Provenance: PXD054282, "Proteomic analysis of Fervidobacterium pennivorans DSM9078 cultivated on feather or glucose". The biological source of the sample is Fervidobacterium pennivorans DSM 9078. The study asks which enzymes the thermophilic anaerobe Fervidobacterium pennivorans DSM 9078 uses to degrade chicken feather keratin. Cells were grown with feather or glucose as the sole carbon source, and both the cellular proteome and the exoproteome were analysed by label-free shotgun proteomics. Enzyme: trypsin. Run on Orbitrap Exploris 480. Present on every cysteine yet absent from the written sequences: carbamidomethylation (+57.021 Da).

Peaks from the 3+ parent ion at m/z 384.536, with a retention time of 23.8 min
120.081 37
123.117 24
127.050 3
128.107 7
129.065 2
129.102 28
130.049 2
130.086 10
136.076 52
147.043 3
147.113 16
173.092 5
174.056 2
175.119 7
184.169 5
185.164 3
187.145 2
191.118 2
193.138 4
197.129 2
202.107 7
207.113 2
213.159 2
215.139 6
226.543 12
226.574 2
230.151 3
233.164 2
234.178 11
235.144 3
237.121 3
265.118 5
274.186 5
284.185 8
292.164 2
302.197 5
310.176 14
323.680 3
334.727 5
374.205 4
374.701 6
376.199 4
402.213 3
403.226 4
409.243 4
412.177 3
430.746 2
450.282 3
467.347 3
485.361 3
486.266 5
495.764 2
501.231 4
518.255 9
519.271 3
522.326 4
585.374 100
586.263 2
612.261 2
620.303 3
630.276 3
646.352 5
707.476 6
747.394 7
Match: GDKEAELVYK
How sure: secure
Mods: none
Chemical formula: C51H82N12O18
Intensity explained: 28%
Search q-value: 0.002
Fragment assignments:
120.081 37 ?
123.117 24 ?
127.050 3 ?
128.107 7 ?
129.065 2 ?
129.102 28 y1-H2O
130.049 2 ?
130.086 10 y1-NH3
136.076 52 imm Y
147.043 3 ?
147.113 16 y1
173.092 5 ?
174.056 2 ?
175.119 7 ?
184.169 5 ?
185.164 3 ?
187.145 2 ?
191.118 2 ?
193.138 4 ?
197.129 2 ?
202.107 7 ?
207.113 2 ?
213.159 2 ?
215.139 6 ?
226.543 12 ?
226.574 2 ?
230.151 3 ?
233.164 2 ?
234.178 11 ?
235.144 3 ?
237.121 3 ?
265.118 5 ?
274.186 5 ?
284.185 8 ?
292.164 2 y2-H2O
302.197 5 ?
310.176 14 y2
323.680 3 ?
334.727 5 ?
374.205 4 ?
374.701 6 ?
376.199 4 ?
402.213 3 ?
403.226 4 ?
409.243 4 y3
412.177 3 b4-H2O
430.746 2 ?
450.282 3 ?
467.347 3 ?
485.361 3 ?
486.266 5 ?
495.764 2 ?
501.231 4 b5
518.255 9 ?
519.271 3 ?
522.326 4 y4
585.374 100 ?
586.263 2 ?
612.261 2 b6-H2O
620.303 3 ?
630.276 3 b6
646.352 5 ?
707.476 6 ?
747.394 7 ?